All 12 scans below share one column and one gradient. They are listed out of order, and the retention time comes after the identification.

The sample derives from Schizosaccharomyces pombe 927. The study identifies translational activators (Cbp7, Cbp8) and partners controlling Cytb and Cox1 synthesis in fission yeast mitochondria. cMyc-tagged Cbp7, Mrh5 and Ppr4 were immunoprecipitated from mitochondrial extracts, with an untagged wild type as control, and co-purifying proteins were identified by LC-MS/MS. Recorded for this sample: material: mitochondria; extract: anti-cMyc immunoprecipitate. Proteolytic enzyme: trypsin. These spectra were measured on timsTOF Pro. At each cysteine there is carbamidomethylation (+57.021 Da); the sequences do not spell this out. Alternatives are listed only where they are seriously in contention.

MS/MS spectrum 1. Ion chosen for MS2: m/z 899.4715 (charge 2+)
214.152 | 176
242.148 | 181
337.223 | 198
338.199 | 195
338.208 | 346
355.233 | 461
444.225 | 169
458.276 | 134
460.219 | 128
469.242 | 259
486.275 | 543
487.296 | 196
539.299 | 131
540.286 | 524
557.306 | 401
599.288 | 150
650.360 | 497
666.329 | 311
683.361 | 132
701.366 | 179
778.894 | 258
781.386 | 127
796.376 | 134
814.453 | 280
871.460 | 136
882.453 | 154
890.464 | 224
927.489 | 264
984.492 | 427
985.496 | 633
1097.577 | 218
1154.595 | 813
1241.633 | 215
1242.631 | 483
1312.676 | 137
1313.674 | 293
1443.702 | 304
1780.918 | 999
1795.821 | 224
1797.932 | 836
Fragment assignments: {"precursor": 1797.932, "y10": 1154.595, "b10": 985.496, "b4": 486.275, "b5-NH3": 540.286, "y5": 650.360, "b3": 355.233, "y8": 984.492, "b5": 557.306, "b3-NH3": 338.208, "y13": 1443.702, "b8": 814.453, "b4-NH3": 469.242, "y14++": 778.894, "precursor-H2O++": 890.464, "y9": 1097.577, "y11": 1241.633, "b3-H2O": 337.223, "y4": 487.296, "b2": 242.148, "b7": 701.366, "a2": 214.152, "y12": 1312.676, "b9": 871.460, "a4": 458.276, "b7-H2O": 683.361, "b5-H2O": 539.299}
Match: QILMASGIGNYYQIAR
Probability correct: 99%
RT: 80.6 min

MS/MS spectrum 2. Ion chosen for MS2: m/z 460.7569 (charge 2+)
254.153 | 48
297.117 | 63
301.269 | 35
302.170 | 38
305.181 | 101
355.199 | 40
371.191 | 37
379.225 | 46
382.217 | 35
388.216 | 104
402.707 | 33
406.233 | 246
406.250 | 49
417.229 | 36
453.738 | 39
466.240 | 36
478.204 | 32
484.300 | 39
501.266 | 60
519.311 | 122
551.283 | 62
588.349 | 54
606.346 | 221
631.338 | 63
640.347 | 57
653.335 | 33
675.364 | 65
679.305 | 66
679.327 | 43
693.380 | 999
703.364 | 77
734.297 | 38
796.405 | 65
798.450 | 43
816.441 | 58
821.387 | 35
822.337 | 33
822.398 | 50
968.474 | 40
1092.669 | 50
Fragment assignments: {"y7": 693.380, "y4": 406.233, "y6": 606.346, "y5": 519.311, "y4-H2O": 388.216, "y3": 305.181, "y7-H2O": 675.364, "internal SLT": 302.170}
Match: NISSLTGTK
Probability correct: 99%
RT: 38.8 min

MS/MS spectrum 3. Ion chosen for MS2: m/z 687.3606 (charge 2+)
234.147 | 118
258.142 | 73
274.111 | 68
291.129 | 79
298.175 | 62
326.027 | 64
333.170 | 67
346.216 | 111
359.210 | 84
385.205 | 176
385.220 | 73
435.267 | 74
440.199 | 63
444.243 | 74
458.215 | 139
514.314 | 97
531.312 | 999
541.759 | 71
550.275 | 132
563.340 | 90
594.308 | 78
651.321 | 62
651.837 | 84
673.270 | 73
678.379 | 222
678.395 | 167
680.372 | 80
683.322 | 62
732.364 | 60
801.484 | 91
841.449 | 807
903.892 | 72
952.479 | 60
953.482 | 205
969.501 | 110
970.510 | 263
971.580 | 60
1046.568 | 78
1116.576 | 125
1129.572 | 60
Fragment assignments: {"y5": 531.312, "y7": 841.449, "y6": 678.379, "internal PSLS": 385.205, "y9-NH3++": 550.275, "y9": 1116.576, "y2": 234.147, "y8": 969.501, "b3": 258.142, "internal PSL": 298.175, "y8-NH3": 952.479}
Match: GSIFQYFPSLSK
Probability correct: 99%
RT: 90.3 min

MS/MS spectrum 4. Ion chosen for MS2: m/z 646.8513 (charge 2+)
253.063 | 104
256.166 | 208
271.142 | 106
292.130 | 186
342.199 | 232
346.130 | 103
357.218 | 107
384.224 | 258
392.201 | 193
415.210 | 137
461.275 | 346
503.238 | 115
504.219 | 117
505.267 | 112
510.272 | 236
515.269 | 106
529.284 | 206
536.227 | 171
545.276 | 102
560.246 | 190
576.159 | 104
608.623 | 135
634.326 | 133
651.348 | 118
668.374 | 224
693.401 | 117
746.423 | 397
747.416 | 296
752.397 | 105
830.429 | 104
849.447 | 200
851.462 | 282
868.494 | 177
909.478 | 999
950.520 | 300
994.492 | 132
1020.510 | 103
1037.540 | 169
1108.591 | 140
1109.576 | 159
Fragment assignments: {"y7": 909.478, "y6": 746.423, "y4": 461.275, "b4": 384.224, "y8-H2O++": 510.272, "b3": 256.166, "b5-H2O": 529.284, "internal QY": 292.130, "y8": 1037.540, "y9": 1108.591, "y3-NH3": 357.218, "internal AAQ": 271.142, "y8-NH3": 1020.510}
Match: IAAQYVWSLNK
Probability correct: 99%
RT: 68.4 min

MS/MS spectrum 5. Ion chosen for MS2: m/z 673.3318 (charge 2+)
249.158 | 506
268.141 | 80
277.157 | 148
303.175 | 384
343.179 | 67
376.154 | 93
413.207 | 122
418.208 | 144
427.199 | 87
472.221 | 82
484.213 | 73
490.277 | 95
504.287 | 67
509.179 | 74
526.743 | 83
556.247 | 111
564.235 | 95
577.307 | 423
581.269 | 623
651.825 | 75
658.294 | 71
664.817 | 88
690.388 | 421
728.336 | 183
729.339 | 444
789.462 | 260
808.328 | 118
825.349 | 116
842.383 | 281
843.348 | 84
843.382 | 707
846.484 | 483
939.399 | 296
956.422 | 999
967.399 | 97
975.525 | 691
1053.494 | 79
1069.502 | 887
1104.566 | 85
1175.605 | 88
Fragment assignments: {"y8": 956.422, "y9": 1069.502, "y5": 581.269, "a2": 249.158, "y3": 303.175, "y8-NH3": 939.399, "y7": 842.383, "y6": 728.336, "b2": 277.157, "y4": 418.208, "y7-NH3": 825.349, "y5-NH3": 564.235, "precursor-NH3++": 664.817, "y9-NH3++": 526.743, "b4": 504.287}
Match: YILNNFYDGAR
Probability correct: 99%
RT: 68.8 min

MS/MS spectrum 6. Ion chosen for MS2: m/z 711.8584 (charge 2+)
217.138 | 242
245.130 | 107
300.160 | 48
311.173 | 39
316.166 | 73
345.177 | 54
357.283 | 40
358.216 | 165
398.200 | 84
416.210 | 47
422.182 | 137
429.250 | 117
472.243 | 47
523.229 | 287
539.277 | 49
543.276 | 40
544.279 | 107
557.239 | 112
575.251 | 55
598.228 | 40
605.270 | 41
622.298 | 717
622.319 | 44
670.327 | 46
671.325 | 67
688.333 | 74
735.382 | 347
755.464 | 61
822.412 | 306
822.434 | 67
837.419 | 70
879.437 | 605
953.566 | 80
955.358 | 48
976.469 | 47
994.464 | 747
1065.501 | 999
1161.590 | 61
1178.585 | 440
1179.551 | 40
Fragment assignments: {"y10": 1065.501, "y9": 994.464, "y5": 622.298, "y8": 879.437, "y11": 1178.585, "y6": 735.382, "y7": 822.412, "y4": 523.229, "a2": 217.138, "b3": 358.216, "y3": 422.182, "b4": 429.250, "b2": 245.130, "b5": 544.279, "b7": 688.333, "b7-H2O": 670.327, "y5-NH3": 605.270}
Match: IMLADGSIVTCSR
Probability correct: 99%
RT: 64.9 min

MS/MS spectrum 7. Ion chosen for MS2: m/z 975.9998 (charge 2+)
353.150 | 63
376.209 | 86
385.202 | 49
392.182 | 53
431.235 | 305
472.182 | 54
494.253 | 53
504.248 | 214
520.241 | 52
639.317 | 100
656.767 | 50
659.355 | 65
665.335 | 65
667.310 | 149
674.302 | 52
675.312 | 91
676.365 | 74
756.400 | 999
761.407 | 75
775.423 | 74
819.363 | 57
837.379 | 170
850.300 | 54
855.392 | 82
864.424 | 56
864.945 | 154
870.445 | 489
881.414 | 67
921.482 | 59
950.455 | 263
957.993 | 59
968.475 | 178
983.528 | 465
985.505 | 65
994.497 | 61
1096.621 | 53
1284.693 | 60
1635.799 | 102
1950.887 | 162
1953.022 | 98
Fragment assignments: {"y6": 756.400, "y7": 870.445, "y8": 983.528, "y3": 431.235, "b8-H2O": 950.455, "b4": 504.248, "b8": 968.475, "b7-H2O": 837.379, "b5": 667.310, "a5": 639.317, "b7": 855.392, "y5": 659.355, "y11": 1284.693, "y9": 1096.621}
Match: VFQEYSTIINPEVQQR
Probability correct: 99%
RT: 72.5 min

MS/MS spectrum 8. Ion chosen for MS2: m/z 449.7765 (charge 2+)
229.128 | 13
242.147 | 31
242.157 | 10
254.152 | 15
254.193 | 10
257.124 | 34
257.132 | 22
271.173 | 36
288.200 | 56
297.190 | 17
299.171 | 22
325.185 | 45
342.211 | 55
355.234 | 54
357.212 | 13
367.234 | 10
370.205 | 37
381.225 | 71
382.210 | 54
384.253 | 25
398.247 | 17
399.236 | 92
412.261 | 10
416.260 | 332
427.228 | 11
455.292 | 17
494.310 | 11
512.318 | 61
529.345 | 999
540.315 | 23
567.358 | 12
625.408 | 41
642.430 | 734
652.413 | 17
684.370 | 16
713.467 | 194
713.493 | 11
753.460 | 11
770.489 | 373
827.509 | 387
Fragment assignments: {"y4": 529.345, "y5": 642.430, "y8": 827.509, "y7": 770.489, "y3": 416.260, "y6": 713.467, "y3-NH3": 399.236, "y4-NH3": 512.318, "y2": 288.200, "a5": 342.211, "internal LIQ": 355.234, "y5-NH3": 625.408, "b5": 370.205, "y2-NH3": 271.173, "b4": 257.124, "internal GGAL": 299.171, "y3-H2O": 398.247, "a4": 229.128, "y7-NH3": 753.460}
Match: AGGALIQIR
Probability correct: 99%
RT: 55.0 min

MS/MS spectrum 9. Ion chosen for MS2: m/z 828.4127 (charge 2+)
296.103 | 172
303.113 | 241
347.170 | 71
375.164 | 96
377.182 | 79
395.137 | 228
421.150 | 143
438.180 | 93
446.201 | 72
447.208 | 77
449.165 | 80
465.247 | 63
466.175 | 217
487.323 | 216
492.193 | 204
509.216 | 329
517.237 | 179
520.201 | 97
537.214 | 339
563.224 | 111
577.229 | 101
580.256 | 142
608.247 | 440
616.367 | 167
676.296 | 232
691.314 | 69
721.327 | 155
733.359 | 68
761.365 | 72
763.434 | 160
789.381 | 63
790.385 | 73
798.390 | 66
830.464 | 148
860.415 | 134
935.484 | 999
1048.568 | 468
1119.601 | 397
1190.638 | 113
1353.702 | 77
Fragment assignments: {"y8": 935.484, "y9": 1048.568, "b6": 608.247, "y10": 1119.601, "b5": 537.214, "a5": 509.216, "b3": 303.113, "internal ACY": 395.137, "b4": 466.175, "y4": 487.323, "y5": 616.367, "y6": 763.434, "b7": 721.327, "a6": 580.256, "y11": 1190.638, "internal DFEQ": 520.201, "a4": 438.180, "internal GDFE": 449.165, "y12": 1353.702}
Match: AACYAAIGDFEQVIK
Probability correct: 99%
RT: 82.9 min

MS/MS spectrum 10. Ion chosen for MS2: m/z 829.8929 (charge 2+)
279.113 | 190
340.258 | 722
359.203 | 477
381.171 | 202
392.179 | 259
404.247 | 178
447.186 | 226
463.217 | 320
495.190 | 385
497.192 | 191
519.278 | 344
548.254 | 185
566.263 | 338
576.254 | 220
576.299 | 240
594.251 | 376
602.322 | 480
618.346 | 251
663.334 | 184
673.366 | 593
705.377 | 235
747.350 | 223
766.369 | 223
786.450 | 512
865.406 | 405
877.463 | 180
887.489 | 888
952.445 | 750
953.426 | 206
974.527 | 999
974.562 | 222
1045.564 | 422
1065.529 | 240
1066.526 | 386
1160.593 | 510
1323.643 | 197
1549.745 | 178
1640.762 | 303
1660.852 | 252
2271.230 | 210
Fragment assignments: {"y9": 952.445, "y8": 865.406, "b4": 495.190, "b5": 594.251, "y5": 519.278, "a5": 566.263, "y6": 618.346, "y10": 1065.529, "y7": 705.377, "y14-H2O++": 747.350, "b5-H2O": 576.254, "b2": 279.113, "y4": 404.247}
Match: FMTDVLSCSVDSLGK
Probability correct: 99%
RT: 82.7 min

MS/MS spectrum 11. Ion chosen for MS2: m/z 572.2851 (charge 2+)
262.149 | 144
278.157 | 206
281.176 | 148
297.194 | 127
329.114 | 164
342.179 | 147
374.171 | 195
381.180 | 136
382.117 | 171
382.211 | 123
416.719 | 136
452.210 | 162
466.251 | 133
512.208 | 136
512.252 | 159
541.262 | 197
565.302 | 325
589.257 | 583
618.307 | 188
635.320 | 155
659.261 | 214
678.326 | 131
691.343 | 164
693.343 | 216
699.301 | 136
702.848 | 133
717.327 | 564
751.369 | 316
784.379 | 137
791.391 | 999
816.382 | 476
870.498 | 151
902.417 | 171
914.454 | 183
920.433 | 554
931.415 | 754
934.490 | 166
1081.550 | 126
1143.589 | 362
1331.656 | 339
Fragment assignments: {"y8": 931.415, "y5": 589.257, "y6": 717.327, "y7": 816.382, "y2": 262.149, "y6-H2O": 699.301}
Match: VIDVQPDDSR
Probability correct: 99%
RT: 40.7 min

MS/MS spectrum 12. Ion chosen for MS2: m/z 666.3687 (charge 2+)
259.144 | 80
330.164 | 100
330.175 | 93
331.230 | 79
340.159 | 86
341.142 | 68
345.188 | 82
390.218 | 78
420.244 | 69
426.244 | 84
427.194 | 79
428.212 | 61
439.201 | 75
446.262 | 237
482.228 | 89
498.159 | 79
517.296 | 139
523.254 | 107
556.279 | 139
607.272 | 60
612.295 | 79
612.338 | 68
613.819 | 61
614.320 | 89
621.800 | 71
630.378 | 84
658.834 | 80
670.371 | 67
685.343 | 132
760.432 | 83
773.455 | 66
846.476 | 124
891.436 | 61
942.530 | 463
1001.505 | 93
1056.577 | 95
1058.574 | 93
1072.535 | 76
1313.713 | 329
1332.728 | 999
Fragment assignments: {"y9": 942.530, "y4": 446.262, "y5": 517.296, "b5-H2O": 556.279, "b6-NH3": 685.343, "y10": 1056.577, "b9": 1001.505, "y6": 630.378, "b2-NH3": 259.144, "internal NPSQ": 427.194, "internal PSQIAD": 612.295, "y3": 331.230, "b3": 390.218, "b10": 1072.535, "internal QIAD": 428.212}
Match: KFNPSQIADAIK
Probability correct: 99%
RT: 51.7 min